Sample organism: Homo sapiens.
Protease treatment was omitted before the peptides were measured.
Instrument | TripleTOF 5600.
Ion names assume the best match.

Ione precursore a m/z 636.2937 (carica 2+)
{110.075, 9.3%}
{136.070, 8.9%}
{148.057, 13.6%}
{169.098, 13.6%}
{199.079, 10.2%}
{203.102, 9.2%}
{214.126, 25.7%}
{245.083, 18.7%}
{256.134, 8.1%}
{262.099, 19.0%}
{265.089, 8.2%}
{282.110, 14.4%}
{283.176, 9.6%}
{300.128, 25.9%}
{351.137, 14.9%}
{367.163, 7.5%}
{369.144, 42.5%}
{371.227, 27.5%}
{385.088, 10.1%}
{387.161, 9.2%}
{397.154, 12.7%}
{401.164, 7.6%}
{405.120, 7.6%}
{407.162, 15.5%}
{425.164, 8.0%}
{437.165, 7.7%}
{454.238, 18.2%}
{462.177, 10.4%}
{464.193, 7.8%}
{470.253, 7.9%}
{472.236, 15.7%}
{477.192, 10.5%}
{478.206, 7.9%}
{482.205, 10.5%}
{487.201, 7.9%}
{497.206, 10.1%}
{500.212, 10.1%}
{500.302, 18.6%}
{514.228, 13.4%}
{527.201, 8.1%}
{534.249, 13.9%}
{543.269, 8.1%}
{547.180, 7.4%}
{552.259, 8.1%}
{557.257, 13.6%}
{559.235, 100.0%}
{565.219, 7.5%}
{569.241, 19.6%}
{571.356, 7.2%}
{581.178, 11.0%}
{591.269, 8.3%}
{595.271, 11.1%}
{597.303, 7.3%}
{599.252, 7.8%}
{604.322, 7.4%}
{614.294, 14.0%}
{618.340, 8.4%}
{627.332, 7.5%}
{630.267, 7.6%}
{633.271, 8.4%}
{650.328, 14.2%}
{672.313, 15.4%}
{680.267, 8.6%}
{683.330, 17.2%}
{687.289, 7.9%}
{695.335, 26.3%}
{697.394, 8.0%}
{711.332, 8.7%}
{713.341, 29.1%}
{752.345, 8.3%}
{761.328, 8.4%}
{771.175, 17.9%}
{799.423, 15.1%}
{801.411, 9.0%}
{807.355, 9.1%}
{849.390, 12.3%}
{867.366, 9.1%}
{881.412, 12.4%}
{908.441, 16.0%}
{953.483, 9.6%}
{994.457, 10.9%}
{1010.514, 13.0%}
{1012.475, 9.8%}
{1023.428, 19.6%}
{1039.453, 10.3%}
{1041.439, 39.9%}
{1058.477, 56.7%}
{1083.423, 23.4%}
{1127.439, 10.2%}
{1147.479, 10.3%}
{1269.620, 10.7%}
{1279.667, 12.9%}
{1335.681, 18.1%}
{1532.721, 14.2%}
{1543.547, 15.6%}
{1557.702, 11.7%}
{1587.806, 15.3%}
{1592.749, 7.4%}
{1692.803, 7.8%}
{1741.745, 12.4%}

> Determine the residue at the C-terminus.
The residue is glutamate (E).

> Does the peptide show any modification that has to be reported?
No.

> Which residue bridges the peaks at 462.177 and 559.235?
Gap of 97.058 observed, consistent with residue mass 97.053 for proline (P).

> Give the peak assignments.
y1 +E 148.057
y2 +N 262.099
y4 +AE 462.177
y5 +P 559.235
y6 +L 672.313
y10 1058.477
b2 +NV 214.126
b7 713.341
b9 +PA 881.412
b10 +E 1010.514
y2-NH3 245.083
y10-NH3 1041.439
b7-H2O 695.335
a3 283.176

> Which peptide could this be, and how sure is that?
1) NVPDSSLPAENE: 0.99